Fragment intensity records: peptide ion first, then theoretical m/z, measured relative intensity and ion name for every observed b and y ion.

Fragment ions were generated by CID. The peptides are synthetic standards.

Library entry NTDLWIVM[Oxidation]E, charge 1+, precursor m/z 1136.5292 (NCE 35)
x=743.372; height=100; ann=b6+
x=842.441; height=83; ann=b7+
x=989.476; height=63; ann=b8+
x=693.328; height=48; ann=y5+
x=630.288; height=45; ann=b5+
x=507.248; height=22; ann=y4+
x=806.412; height=14; ann=y6+
x=394.164; height=12; ann=y3+
x=444.209; height=10; ann=b4+
x=921.439; height=4; ann=y7+
x=1022.486; height=3; ann=y8+
x=331.125; height=2; ann=b3+

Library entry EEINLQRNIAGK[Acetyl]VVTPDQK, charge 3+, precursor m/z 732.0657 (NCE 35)
x=854.989; height=100; ann=y15++
x=687.367; height=81; ann=y6+
x=487.251; height=80; ann=y4+
x=803.949; height=68; ann=b14++
x=588.299; height=64; ann=y5+
x=704.881; height=58; ann=b12++
x=754.415; height=53; ann=b13++
x=786.436; height=32; ann=y7+
x=1013.563; height=27; ann=y9+
x=1024.542; height=23; ann=b18++
x=591.317; height=15; ann=b10++
x=1181.627; height=15; ann=b10+
x=555.799; height=12; ann=b9++
x=656.367; height=9; ann=y12++
x=1084.600; height=9; ann=y10+
x=478.774; height=7; ann=y8++
x=507.285; height=7; ann=y9++
x=912.010; height=7; ann=y16++
x=968.552; height=7; ann=y17++
x=275.171; height=6; ann=y2+
x=960.513; height=6; ann=b17++
x=619.828; height=5; ann=b11++
x=1238.649; height=5; ann=b11+
x=542.803; height=4; ann=y10++
x=798.447; height=4; ann=y14++
x=1110.590; height=4; ann=b9+
x=390.198; height=3; ann=y3+
x=499.257; height=3; ann=b8++
x=599.304; height=3; ann=b5+
x=956.541; height=3; ann=y8+
x=372.177; height=2; ann=b3+
x=442.235; height=2; ann=b7++
x=997.506; height=2; ann=b8+
x=1408.754; height=2; ann=b12+

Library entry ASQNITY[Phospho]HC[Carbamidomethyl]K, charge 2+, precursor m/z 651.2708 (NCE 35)
x=788.280; height=100; ann=y5+
x=1015.407; height=27; ann=y7+
x=615.752; height=25; ann=y9++
x=901.364; height=24; ann=y6+
x=687.232; height=22; ann=y4+
x=514.262; height=21; ann=b5+
x=444.202; height=11; ann=y3+
x=401.178; height=9; ann=b4+
x=995.398; height=9; ann=b8+
x=307.143; height=8; ann=y2+
x=1155.429; height=6; ann=b9+
x=508.207; height=5; ann=y7++
x=572.236; height=5; ann=y8++
x=858.339; height=3; ann=b7+
x=451.186; height=2; ann=y6++
x=498.203; height=2; ann=b8++
x=287.135; height=1; ann=b3+
x=578.218; height=1; ann=b9++

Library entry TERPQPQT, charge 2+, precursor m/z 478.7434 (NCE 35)
x=419.214; height=100; ann=b7++
x=612.310; height=70; ann=b5+
x=345.177; height=47; ann=y3+
x=387.199; height=19; ann=b3+
x=570.288; height=15; ann=y5+
x=837.421; height=8; ann=b7+
x=363.698; height=7; ann=y6++
x=726.389; height=7; ann=y6+
x=231.098; height=3; ann=b2+
x=355.185; height=2; ann=b6++
x=473.235; height=2; ann=y4+
x=709.363; height=2; ann=b6+

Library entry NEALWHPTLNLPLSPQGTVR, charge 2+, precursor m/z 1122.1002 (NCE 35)
x=1492.848; height=100; ann=y14+
x=954.537; height=41; ann=y9+
x=751.352; height=35; ann=b6+
x=1289.664; height=17; ann=b11+
x=1629.907; height=16; ann=y15+
x=1000.557; height=15; ann=y18++
x=1181.664; height=15; ann=y11+
x=815.457; height=14; ann=y15++
x=657.368; height=11; ann=y6+
x=1067.621; height=11; ann=y10+
x=908.497; height=8; ann=y16++
x=1176.580; height=8; ann=b10+
x=614.293; height=7; ann=b5+
x=744.400; height=7; ann=y7+
x=1062.537; height=7; ann=b9+
x=965.039; height=6; ann=y17++
x=1294.748; height=6; ann=y12+
x=1395.795; height=6; ann=y13+
x=1499.801; height=5; ann=b13+
x=1586.833; height=5; ann=b14+
x=1065.079; height=4; ann=y19++
x=428.214; height=3; ann=b4+
x=1815.986; height=3; ann=y16+
x=746.928; height=2; ann=y14++
x=848.405; height=2; ann=b7+
x=857.484; height=2; ann=y8+
x=934.986; height=2; ann=b17++
x=949.453; height=2; ann=b8+
x=1386.716; height=2; ann=b12+

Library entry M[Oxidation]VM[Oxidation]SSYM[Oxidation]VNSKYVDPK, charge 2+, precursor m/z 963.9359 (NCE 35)
x=1683.706; height=100; ann=b14+
x=621.324; height=6; ann=y5+
x=842.357; height=6; ann=b14++
x=1568.679; height=6; ann=b13+
x=836.451; height=4; ann=y7+
x=840.884; height=4; ann=y14++
x=950.494; height=4; ann=y8+
x=1196.598; height=4; ann=y10+
x=749.419; height=2; ann=y6+
x=878.309; height=2; ann=b7+
x=1049.563; height=2; ann=y9+
x=1306.548; height=2; ann=b11+
x=1359.661; height=2; ann=y11+
x=1533.725; height=2; ann=y13+

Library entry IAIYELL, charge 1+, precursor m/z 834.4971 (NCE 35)
x=703.403; height=100; ann=b6+
x=590.318; height=63; ann=b5+
x=537.292; height=5; ann=y4+
x=650.376; height=5; ann=y5+
x=461.276; height=4; ann=b4+
x=298.213; height=2; ann=b3+

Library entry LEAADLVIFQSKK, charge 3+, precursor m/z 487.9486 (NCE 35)
x=610.356; height=100; ann=y11++
x=674.877; height=40; ann=y12++
x=243.134; height=18; ann=b2+
x=574.837; height=9; ann=y10++
x=481.805; height=7; ann=y8++
x=314.171; height=2; ann=b3+
x=539.319; height=2; ann=y9++
x=637.367; height=2; ann=y5+
x=658.366; height=2; ann=b12++
x=750.451; height=2; ann=y6+
x=375.729; height=1; ann=y6++
x=712.388; height=1; ann=b7+

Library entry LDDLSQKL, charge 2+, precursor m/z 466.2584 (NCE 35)
x=703.398; height=100; ann=y6+
x=457.229; height=88; ann=b4+
x=475.287; height=58; ann=y4+
x=344.145; height=50; ann=b3+
x=229.118; height=42; ann=b2+
x=800.415; height=37; ann=b7+
x=400.711; height=30; ann=b7++
x=818.425; height=28; ann=y7+
x=409.716; height=24; ann=y7++
x=588.372; height=22; ann=y5+
x=260.197; height=19; ann=y2+
x=672.320; height=18; ann=b6+
x=388.255; height=12; ann=y3+
x=544.261; height=7; ann=b5+
x=352.203; height=2; ann=y6++
x=132.102; height=1; ann=y1+

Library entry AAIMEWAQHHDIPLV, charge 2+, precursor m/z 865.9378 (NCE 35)
x=1403.652; height=100; ann=b12+
x=702.328; height=96; ann=b6+
x=807.398; height=82; ann=b14++
x=645.788; height=44; ann=b11++
x=328.223; height=28; ann=y3+
x=750.856; height=21; ann=b13++
x=830.452; height=16; ann=y7+
x=1290.568; height=14; ann=b11+
x=693.393; height=11; ann=y6+
x=794.901; height=9; ann=y13++
x=773.365; height=7; ann=b7+
x=1175.542; height=7; ann=b10+
x=441.307; height=6; ann=y4+
x=1029.548; height=5; ann=y9+
x=1038.483; height=5; ann=b9+
x=1215.627; height=5; ann=y10+
x=672.838; height=3; ann=y11++
x=738.359; height=3; ann=y12++
x=958.510; height=3; ann=y8+
x=516.249; height=2; ann=b5+
x=556.334; height=2; ann=y5+
x=588.274; height=2; ann=b10++
x=901.424; height=2; ann=b8+